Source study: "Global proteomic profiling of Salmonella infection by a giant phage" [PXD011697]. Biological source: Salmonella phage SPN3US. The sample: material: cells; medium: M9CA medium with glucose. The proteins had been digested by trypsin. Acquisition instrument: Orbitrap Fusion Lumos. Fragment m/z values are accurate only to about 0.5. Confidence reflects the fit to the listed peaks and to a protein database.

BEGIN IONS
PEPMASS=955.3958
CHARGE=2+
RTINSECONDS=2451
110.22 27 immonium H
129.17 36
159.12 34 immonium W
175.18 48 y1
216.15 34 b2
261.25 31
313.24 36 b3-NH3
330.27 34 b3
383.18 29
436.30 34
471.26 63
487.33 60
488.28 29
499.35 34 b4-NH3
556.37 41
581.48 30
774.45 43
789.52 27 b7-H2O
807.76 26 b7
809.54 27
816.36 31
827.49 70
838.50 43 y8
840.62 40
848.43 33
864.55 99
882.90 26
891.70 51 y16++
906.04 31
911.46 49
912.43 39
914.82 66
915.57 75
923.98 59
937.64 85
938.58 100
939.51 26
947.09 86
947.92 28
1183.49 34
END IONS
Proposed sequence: QSNWFSGQHGEEGGSM(ox)R, probable, 90%
Formula: C78H112N26O29S
Theoretical neutral mass: 1908.7809 Da
Precursor error: -2.0 ppm
Matched intensity: 22%